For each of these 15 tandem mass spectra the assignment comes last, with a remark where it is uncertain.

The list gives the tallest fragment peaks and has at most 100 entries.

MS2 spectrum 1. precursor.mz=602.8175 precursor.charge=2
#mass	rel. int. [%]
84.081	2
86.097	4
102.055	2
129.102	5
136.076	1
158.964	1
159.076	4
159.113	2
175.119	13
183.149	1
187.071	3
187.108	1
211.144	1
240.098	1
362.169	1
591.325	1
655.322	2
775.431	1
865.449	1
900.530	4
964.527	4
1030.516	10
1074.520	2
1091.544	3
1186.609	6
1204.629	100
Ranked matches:
* LPENNIVIDR plus a sodium ion in place of a proton (+21.982 Da), site not determined: 40%
* none of these: 60%
Peak identities:
| m/z | ion |
|---|---|
| 1204.629 | prec |
| 175.119 | y1 |
| 1030.516 | b9 |
| 86.097 | imm(L/I) |
| 1091.544 | y9 |
| 1074.520 | y9-NH3 |
| 211.144 | b2 |
| 183.149 | a2 |
| 362.169 | b3 |

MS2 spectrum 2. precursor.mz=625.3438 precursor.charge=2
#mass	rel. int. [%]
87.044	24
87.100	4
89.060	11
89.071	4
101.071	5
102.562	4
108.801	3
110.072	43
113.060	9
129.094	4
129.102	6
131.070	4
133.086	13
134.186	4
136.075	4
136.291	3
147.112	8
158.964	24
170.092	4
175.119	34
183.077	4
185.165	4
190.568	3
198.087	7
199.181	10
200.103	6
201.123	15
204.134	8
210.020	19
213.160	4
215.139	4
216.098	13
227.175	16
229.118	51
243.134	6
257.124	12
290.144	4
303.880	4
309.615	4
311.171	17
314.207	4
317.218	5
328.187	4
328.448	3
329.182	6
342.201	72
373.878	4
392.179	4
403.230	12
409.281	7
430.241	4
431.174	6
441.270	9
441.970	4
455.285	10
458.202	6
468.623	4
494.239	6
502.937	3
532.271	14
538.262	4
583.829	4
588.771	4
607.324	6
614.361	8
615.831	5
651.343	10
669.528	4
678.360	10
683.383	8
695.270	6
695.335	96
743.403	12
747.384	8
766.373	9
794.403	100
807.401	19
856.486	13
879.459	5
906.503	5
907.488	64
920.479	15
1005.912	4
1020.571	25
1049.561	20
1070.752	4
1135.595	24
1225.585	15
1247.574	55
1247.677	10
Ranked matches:
* IDLLVYELDR with an M+1 precursor: 99%
Matched intensity: 50% | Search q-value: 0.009 | Residues whose order the peaks leave open: none
Peak identities:
| m/z | ion |
|---|---|
| 794.403 | y6 |
| 695.335 | y5 |
| 342.201 | b3 |
| 907.488 | y7 |
| 229.118 | b2 |
| 175.119 | y1 |
| 1020.571 | y8 |
| 1135.595 | y9 |
| 227.175 | internal LL |
| 201.123 | a2 |
| 532.271 | y4 |
| 403.230 | y3 |
| 199.181 | internal LL-CO |
| 455.285 | b4 |
| 441.270 | internal DLLV |
| 243.134 | internal EL |
| 213.160 | internal LV |
| 314.207 | a3 |
| 185.165 | internal LV-CO |
| 392.179 | internal VYE |
| 136.075 | imm(Y) |
| 290.144 | y2 |
| 215.139 | internal EL-CO |

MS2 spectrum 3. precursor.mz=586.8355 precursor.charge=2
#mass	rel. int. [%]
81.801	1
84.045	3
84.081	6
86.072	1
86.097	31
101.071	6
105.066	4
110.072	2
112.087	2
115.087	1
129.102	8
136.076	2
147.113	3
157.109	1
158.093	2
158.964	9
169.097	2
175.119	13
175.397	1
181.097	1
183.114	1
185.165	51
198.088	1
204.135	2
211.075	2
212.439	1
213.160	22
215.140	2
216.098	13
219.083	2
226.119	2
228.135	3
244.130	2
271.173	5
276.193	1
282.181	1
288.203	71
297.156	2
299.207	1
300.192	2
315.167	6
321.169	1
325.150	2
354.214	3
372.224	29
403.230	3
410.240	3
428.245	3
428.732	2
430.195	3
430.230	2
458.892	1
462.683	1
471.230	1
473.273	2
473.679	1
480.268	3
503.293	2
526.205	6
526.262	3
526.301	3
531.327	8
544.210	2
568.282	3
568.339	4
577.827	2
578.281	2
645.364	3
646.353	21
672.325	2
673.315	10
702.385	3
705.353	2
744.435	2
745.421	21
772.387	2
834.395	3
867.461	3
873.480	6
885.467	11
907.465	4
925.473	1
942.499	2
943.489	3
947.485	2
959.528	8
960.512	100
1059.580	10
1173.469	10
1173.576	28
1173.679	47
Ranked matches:
* LVSQVN(deam)KDLR: 99%
Matched intensity: 63% | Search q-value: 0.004 | Residues whose order the peaks leave open: none
Peak identities:
| m/z | ion |
|---|---|
| 960.512 | y8 |
| 288.203 | y2 |
| 185.165 | a2 |
| 86.097 | imm(L/I) |
| 213.160 | b2 |
| 745.421 | y6 |
| 646.353 | y5 |
| 216.098 | internal SQ |
| 175.119 | y1 |
| 885.467 | b8 |
| 1059.580 | y9 |
| 531.327 | y4 |
| 315.167 | y5-NH3(2+) |
| 84.081 | imm(K-NH3) |
| 873.480 | y7 |
| 101.071 | imm(Q) |
| 271.173 | y2-NH3 |
| 943.489 | y8-NH3 |
| 867.461 | b8-H2O |
| 403.230 | y3 |
| 410.240 | b4-H2O |
| 84.045 | imm(Q-NH3) |
| 430.195 | internal SQVN(deam) |
| 228.135 | internal QV |
| 428.732 | y7-NH3(2+) |
| 300.192 | b3 |
| 112.087 | imm(R-NH3) |
| 158.093 | y1-NH3 |
| 577.827 | prec-H2O(2+) |
| 244.130 | internal N(deam)K |
| 942.499 | y8-H2O |
| 282.181 | b3-H2O |
| 198.088 | internal SQ-H2O |
| 157.109 | y1-H2O |

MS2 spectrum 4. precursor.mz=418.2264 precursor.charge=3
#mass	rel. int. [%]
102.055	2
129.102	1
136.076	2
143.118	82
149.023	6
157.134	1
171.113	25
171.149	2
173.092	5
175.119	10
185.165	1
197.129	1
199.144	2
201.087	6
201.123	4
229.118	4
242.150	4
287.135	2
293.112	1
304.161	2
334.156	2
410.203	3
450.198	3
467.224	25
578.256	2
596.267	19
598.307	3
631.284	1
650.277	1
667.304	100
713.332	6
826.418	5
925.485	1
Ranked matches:
* VEVVIDSAQHR: 90%
Matched intensity: 10% | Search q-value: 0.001 | Termini: one end was not made by the enzyme | Residues whose order the peaks leave open: V1-E2, S7-H10
Peak identities:
| m/z | ion |
|---|---|
| 175.119 | y1 |
| 713.332 | y6 |
| 826.418 | y7 |
| 201.123 | a2 |
| 229.118 | b2 |
| 598.307 | y5 |
| 102.055 | imm(E) |
| 925.485 | y8 |

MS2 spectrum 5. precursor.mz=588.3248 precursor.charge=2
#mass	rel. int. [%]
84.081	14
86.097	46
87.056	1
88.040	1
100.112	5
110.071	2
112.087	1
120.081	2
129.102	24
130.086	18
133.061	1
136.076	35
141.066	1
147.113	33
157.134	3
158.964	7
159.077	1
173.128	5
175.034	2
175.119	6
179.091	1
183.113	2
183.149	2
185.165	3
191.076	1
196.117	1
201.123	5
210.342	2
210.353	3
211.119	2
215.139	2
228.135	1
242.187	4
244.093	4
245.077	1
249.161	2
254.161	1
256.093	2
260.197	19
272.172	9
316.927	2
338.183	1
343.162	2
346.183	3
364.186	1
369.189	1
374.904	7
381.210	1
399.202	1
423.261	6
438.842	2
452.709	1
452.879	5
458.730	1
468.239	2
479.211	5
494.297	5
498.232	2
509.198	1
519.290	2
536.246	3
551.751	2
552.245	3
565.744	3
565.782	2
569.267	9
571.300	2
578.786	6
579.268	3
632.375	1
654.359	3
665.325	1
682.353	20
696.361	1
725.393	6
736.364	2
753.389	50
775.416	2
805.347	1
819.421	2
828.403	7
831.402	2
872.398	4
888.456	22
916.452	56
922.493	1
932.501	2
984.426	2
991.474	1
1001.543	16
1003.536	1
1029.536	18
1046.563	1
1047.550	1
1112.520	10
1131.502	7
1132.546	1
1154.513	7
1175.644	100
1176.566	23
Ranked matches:
* (+26)-ARDEAIAYLK: 65%
* none of these: 35%
Peak identities:
| m/z | ion |
|---|---|
| 1175.644 | prec |
| 916.452 | b8 |
| 753.389 | b7 |
| 86.097 | imm(L/I) |
| 136.076 | imm(Y) |
| 147.113 | y1 |
| 129.102 | y1-H2O |
| 888.456 | a8 |
| 682.353 | b6 |
| 260.197 | y2 |
| 1029.536 | b9 |
| 130.086 | y1-NH3 |
| 1001.543 | a9 |
| 84.081 | imm(K-NH3) |
| 569.267 | b5 |
| 725.393 | a7 |
| 423.261 | y3 |
| 494.297 | y4 |
| 242.187 | y2-H2O |
| 552.245 | b5-NH3 |
| 654.359 | a6 |
| 736.364 | b7-NH3 |
| 498.232 | b4 |
| 665.325 | b6-NH3 |
| 922.493 | y8 |
| 369.189 | b3 |
| 88.040 | imm(D) |
| 254.161 | b2 |
| 245.077 | internal DE |
| 458.730 | b8(2+) |
| 112.087 | imm(R-NH3) |

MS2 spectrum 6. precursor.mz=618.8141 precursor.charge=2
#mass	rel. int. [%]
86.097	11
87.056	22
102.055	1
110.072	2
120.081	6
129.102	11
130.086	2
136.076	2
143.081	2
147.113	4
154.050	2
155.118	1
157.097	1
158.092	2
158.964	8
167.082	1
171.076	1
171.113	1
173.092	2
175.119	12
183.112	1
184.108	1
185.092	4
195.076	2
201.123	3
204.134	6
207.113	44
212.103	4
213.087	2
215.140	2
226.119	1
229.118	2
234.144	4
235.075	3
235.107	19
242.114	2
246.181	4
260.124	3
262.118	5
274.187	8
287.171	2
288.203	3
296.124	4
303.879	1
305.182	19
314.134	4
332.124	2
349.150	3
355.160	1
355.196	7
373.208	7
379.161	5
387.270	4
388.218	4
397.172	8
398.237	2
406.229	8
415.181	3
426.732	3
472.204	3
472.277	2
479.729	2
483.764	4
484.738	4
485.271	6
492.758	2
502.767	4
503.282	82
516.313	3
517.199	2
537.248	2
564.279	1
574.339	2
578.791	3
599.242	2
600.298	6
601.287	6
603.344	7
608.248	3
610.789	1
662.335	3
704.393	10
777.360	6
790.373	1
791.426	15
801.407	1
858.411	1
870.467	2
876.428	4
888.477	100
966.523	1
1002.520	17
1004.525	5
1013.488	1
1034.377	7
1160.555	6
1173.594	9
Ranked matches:
* SFNPSTSEVIR: 99%
Matched intensity: 49% | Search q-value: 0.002 | Termini: one end was not made by the enzyme | Residues whose order the peaks leave open: S1-F2
Peak identities:
| m/z | ion |
|---|---|
| 888.477 | y8 |
| 207.113 | a2 |
| 87.056 | imm(N) |
| 235.107 | b2 |
| 1002.520 | y9 |
| 791.426 | y7 |
| 175.119 | y1 |
| 86.097 | imm(L/I) |
| 704.393 | y6 |
| 603.344 | y5 |
| 601.287 | internal PSTSEV |
| 120.081 | imm(F) |
| 262.118 | internal FN |
| 387.270 | y3 |
| 185.092 | internal PS |
| 212.103 | internal NP |
| 349.150 | b3 |
| 201.123 | internal EV-CO |
| 516.313 | y4 |
| 288.203 | y2 |
| 229.118 | internal EV |
| 492.758 | y9-H2O(2+) |
| 870.467 | y8-H2O |
| 332.124 | b3-NH3 |
| 158.092 | y1-NH3 |
| 184.108 | internal NP-CO |
| 102.055 | imm(E) |
| 167.082 | internal PS-H2O |
| 157.097 | internal PS-CO |

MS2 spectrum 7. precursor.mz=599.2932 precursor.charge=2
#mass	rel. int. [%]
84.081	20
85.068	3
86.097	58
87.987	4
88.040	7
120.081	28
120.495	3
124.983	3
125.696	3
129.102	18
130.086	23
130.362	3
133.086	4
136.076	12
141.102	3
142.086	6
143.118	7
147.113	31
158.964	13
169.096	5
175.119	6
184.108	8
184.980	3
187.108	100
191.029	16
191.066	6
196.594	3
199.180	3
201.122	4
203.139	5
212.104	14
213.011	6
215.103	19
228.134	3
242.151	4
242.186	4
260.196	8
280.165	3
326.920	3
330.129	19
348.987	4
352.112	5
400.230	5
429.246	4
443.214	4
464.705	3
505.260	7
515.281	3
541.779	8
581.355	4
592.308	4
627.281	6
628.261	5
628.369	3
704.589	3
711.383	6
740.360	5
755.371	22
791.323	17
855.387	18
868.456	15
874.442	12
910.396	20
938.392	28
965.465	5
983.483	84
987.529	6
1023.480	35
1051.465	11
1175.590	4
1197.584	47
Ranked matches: unassigned

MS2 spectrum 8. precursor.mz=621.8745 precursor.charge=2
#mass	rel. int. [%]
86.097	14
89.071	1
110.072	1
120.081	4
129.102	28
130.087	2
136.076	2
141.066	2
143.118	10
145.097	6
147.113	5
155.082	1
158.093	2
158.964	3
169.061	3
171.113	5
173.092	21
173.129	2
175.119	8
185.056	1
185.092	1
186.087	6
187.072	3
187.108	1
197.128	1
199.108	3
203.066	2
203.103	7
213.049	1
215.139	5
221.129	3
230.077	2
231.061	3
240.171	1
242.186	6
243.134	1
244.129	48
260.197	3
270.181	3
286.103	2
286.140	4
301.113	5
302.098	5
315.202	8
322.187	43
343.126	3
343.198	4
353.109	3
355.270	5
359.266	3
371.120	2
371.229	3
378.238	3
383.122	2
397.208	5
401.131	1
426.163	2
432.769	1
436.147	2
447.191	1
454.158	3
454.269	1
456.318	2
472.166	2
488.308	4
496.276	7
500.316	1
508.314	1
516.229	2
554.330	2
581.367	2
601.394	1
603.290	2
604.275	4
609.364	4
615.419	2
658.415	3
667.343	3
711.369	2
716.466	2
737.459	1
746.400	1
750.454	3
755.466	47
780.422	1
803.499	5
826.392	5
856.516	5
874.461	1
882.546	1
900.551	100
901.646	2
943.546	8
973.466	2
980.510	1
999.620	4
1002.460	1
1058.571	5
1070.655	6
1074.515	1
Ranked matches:
* TAAVPSTTILLR: 99%
Matched intensity: 41% | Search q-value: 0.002 | Termini: one end was not made by the enzyme | Residues whose order the peaks leave open: T1-A2, T8-L11
Peak identities:
| m/z | ion |
|---|---|
| 900.551 | y8 |
| 244.129 | b3 |
| 173.092 | b2 |
| 86.097 | imm(L/I) |
| 175.119 | y1 |
| 315.202 | a4 |
| 145.097 | a2 |
| 1070.655 | y10 |
| 803.499 | y7 |
| 286.140 | internal PST |
| 999.620 | y9 |
| 343.198 | b4 |
| 615.419 | y5 |
| 716.466 | y6 |
| 158.093 | y1-NH3 |
| 711.369 | b8-H2O |
| 882.546 | y8-H2O |
| 155.082 | b2-H2O |
| 500.316 | y9(2+) |

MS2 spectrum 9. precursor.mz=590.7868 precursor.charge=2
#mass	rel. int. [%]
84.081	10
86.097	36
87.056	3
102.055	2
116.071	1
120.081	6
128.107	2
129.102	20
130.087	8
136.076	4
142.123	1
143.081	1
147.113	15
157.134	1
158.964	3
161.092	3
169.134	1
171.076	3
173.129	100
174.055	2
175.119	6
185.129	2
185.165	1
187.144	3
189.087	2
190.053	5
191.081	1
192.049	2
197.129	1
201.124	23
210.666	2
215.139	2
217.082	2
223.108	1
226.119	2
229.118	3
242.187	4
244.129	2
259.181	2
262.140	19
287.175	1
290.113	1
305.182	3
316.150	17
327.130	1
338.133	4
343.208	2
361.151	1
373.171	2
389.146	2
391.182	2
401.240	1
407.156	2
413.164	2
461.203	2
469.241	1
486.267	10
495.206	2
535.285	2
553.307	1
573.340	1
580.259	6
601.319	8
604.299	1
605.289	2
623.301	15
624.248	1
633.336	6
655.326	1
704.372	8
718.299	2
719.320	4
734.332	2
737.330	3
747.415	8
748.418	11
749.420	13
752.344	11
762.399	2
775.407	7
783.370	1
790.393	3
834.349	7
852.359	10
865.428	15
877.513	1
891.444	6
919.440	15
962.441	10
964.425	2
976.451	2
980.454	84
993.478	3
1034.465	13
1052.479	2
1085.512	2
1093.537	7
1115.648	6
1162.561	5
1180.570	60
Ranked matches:
* SIDIEPLEDK with a sodium ion in place of a proton (+21.982 Da); the site is not settled: 90%
Peak identities:
| m/z | ion |
|---|---|
| 173.129 | a2 |
| 980.454 | y8 |
| 1180.570 | prec |
| 86.097 | imm(L/I) |
| 201.124 | b2 |
| 129.102 | y1-H2O |
| 262.140 | y2 |
| 316.150 | b3 |
| 865.428 | y7 |
| 919.440 | b8 |
| 147.113 | y1 |
| 1034.465 | b9 |
| 752.344 | y6 |
| 962.441 | y8-H2O |
| 84.081 | imm(K-NH3) |
| 130.087 | y1-NH3 |
| 601.319 | y5 |
| 1093.537 | y9 |
| 891.444 | a8 |
| 580.259 | b5 |
| 790.393 | b7 |
| 229.118 | internal ID |
| 373.171 | y3-H2O |
| 734.332 | y6-H2O |
| 762.399 | a7 |
| 391.182 | y3 |
| 244.129 | y2-H2O |
| 102.055 | imm(E) |

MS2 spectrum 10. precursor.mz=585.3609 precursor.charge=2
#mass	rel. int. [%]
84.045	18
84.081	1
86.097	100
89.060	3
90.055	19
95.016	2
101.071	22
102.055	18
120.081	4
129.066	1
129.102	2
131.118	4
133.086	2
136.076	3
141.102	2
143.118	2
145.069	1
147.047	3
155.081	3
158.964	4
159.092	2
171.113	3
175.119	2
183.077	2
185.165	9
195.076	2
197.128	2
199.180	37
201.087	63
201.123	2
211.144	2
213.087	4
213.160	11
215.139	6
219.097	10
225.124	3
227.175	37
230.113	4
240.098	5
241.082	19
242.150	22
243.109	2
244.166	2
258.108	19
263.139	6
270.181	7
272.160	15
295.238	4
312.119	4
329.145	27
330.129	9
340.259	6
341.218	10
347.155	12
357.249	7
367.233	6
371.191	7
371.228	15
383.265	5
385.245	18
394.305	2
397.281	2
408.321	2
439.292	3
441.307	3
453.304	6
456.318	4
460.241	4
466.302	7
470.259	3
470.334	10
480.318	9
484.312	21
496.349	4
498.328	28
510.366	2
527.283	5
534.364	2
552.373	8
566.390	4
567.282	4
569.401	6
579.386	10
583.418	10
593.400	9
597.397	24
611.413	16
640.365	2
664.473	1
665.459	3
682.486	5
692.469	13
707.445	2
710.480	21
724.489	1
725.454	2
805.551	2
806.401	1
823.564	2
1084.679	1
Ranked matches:
* LLLTGIVIQEA: 99%
Matched intensity: 74% | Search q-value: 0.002 | Termini: one end was not made by the enzyme | Residues whose order the peaks leave open: none
Peak identities:
| m/z | ion |
|---|---|
| 86.097 | imm(L/I) |
| 201.087 | y2-H2O |
| 227.175 | b2 |
| 199.180 | a2 |
| 498.328 | b5 |
| 329.145 | y3-H2O |
| 101.071 | imm(Q) |
| 242.150 | internal IQ |
| 710.480 | b7 |
| 90.055 | y1 |
| 258.108 | internal QE |
| 102.055 | imm(E) |
| 84.045 | imm(E-H2O) |
| 385.245 | internal LLTG |
| 611.413 | b6 |
| 371.228 | internal TGIV |
| 272.160 | internal LTG |
| 692.469 | b7-H2O |
| 347.155 | y3 |
| 213.160 | internal IV |
| 219.097 | y2 |
| 341.218 | internal VIQ |
| 583.418 | a6 |
| 470.334 | a5 |
| 185.165 | internal IV-CO |
| 480.318 | b5-H2O |
| 593.400 | b6-H2O |
| 330.129 | y3-NH3 |
| 270.181 | internal GIV |
| 371.191 | internal IQE |
| 215.139 | internal LT |
| 340.259 | b3 |
| 682.486 | a7 |
| 383.265 | internal GIVI |
| 240.098 | internal QE-H2O |
| 230.113 | internal QE-CO |
| 460.241 | y4 |
| 470.259 | internal VIQE |
| 441.307 | b4 |
| 171.113 | internal GI |
| 143.118 | internal GI-CO |
| 805.551 | b8-H2O |
| 197.128 | internal LT-H2O |
| 823.564 | b8 |

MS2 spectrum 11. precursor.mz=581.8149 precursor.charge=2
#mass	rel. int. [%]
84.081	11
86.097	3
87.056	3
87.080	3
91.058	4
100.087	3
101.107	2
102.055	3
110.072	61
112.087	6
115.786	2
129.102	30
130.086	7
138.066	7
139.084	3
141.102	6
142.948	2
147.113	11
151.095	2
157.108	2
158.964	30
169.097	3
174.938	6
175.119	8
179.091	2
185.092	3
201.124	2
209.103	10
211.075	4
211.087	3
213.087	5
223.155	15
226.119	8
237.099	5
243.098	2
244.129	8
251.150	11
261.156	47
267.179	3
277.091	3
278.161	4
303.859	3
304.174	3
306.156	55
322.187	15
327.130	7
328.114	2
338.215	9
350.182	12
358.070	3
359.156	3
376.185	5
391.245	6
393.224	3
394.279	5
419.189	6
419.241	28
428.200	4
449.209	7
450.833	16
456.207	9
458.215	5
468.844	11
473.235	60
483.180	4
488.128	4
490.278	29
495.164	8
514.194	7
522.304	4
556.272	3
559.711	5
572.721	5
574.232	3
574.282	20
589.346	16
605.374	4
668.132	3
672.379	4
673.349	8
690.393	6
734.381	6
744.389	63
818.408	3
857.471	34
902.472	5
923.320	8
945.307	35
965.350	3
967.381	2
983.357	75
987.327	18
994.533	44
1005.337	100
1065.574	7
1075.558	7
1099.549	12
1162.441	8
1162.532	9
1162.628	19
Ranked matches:
* PAHIAVTPDNK: 99%
Matched intensity: 57% | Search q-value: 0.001 | Termini: one end was not made by the enzyme | Residues whose order the peaks leave open: none
Peak identities:
| m/z | ion |
|---|---|
| 744.389 | y7 |
| 110.072 | imm(H) |
| 473.235 | y4 |
| 306.156 | b3 |
| 261.156 | y2 |
| 994.533 | y9 |
| 857.471 | y8 |
| 129.102 | y1-H2O |
| 490.278 | b5 |
| 419.241 | b4 |
| 574.282 | y5 |
| 1162.628 | prec |
| 589.346 | b6 |
| 223.155 | internal HI-CO |
| 322.187 | internal AHI |
| 84.081 | imm(K-NH3) |
| 147.113 | y1 |
| 251.150 | internal HI |
| 209.103 | internal AH |
| 456.207 | y4-NH3 |
| 244.129 | y2-NH3 |
| 673.349 | y6 |
| 1065.574 | y10 |
| 327.130 | internal PDN |
| 130.086 | y1-NH3 |
| 391.245 | a4 |
| 141.102 | a2 |
| 690.393 | b7 |
| 902.472 | b9 |
| 376.185 | y3 |
| 213.087 | internal PD |
| 672.379 | b7-H2O |
| 278.161 | a3 |
| 86.097 | imm(L/I) |
| 359.156 | y3-NH3 |
| 185.092 | internal PD-CO |
| 556.272 | y5-H2O |
| 393.224 | internal AHIA |
| 169.097 | b2 |
| 87.056 | imm(N) |
| 201.124 | internal VT |
| 101.107 | imm(K) |

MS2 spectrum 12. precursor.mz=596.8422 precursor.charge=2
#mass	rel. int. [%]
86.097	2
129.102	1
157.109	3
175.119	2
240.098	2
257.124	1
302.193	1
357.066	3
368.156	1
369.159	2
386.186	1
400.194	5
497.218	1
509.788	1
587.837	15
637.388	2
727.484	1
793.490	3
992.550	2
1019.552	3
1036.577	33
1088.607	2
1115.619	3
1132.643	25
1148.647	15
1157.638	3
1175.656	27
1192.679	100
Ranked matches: unknown

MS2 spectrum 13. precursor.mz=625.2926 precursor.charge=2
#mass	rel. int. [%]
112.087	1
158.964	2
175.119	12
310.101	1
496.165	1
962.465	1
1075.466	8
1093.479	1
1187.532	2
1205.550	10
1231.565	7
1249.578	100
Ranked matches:
* TGEGETHLIDR + a sodium ion in place of a proton (+21.982 Da) (site open): 40%
* none of these: 60%
Peak identities:
| m/z | ion |
|---|---|
| 1249.578 | prec |
| 175.119 | y1 |
| 1075.466 | b10 |
| 310.101 | b3 |
| 496.165 | b5 |
| 112.087 | imm(R-NH3) |

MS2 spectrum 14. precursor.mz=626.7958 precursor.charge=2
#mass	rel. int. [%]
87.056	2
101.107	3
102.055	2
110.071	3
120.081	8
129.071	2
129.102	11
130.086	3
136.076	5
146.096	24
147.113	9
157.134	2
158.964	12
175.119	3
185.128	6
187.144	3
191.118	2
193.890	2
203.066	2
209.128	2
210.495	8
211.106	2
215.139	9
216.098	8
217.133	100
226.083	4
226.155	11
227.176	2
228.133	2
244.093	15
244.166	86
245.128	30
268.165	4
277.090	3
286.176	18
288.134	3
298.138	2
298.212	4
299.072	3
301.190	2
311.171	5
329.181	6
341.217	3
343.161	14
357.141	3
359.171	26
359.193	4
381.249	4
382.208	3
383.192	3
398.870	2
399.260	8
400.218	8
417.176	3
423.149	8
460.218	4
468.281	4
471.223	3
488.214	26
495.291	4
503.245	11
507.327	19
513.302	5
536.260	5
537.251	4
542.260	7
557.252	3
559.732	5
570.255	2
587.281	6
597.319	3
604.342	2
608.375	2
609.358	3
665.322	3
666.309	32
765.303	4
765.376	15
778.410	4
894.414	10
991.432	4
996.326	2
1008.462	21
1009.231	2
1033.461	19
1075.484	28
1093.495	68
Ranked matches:
* (+26)-AFNEVYGSDPK: 85%
* none of these: 15%
Matched intensity: 55% | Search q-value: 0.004 | Residues whose order the peaks leave open: A1-F2, G7-S8
Peak identities:
| m/z | ion |
|---|---|
| 217.133 | a2 |
| 244.166 | y2 |
| 666.309 | y6 |
| 245.128 | b2 |
| 359.171 | b3 |
| 488.214 | b4 |
| 1008.462 | y9 |
| 244.093 | internal NE |
| 765.376 | y7 |
| 343.161 | internal NEV |
| 129.102 | y1-H2O |
| 503.245 | y5 |
| 226.155 | y2-H2O |
| 147.113 | y1 |
| 423.149 | internal YGSD |
| 216.098 | internal NE-CO |
| 120.081 | imm(F) |
| 587.281 | b5 |
| 136.076 | imm(Y) |
| 460.218 | a4 |
| 226.083 | internal NE-H2O |
| 359.193 | y3 |
| 101.107 | imm(K) |
| 357.141 | internal GSDP |
| 130.086 | y1-NH3 |
| 383.192 | y7(2+) |
| 102.055 | imm(E) |
| 570.255 | b5-NH3 |
| 87.056 | imm(N) |
| 203.066 | internal SD |

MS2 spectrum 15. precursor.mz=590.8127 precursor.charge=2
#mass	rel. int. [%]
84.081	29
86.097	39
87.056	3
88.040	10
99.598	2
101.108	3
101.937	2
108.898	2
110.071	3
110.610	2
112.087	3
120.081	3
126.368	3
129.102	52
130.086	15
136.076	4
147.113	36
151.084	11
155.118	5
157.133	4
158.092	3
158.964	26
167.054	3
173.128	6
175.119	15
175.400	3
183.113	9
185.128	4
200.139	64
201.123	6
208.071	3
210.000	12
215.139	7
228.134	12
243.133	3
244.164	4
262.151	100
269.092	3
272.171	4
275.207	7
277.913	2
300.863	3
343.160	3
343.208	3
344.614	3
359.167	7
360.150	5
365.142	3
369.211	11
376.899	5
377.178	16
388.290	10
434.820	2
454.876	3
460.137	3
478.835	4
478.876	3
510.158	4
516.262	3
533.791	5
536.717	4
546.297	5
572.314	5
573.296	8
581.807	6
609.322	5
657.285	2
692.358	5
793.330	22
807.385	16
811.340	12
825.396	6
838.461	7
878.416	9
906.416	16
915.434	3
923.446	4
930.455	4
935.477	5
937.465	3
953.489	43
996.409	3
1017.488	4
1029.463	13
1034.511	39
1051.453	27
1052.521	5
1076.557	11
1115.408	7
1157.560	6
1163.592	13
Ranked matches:
* NIDEVAELKK and a sodium ion in place of a proton (+21.982 Da), position not fixed by the fragments: 90%
Peak identities:
| m/z | ion |
|---|---|
| 200.139 | a2 |
| 129.102 | y1-H2O |
| 953.489 | y8 |
| 86.097 | imm(L/I) |
| 1034.511 | b9 |
| 147.113 | y1 |
| 84.081 | imm(K-NH3) |
| 793.330 | b7 |
| 906.416 | b8 |
| 130.086 | y1-NH3 |
| 228.134 | b2 |
| 388.290 | y3 |
| 88.040 | imm(D) |
| 878.416 | a8 |
| 275.207 | y2 |
| 838.461 | y7 |
| 581.807 | prec-H2O(2+) |
| 533.791 | y9(2+) |
| 935.477 | y8-H2O |
| 1017.488 | b9-NH3 |
| 87.056 | a1 |
| 343.160 | b3 |
| 101.108 | imm(K) |

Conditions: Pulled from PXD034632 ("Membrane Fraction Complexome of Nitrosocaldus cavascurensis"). Sampled organism(s): Candidatus Nitrosocaldus cavascurensis. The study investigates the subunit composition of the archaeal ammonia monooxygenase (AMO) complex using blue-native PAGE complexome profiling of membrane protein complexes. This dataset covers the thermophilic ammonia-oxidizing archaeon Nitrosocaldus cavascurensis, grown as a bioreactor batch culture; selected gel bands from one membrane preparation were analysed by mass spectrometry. Proteins were proteolysed with trypsin. Note that the instrument was Q Exactive HF. Note that fragments of known charge are reported as if singly charged.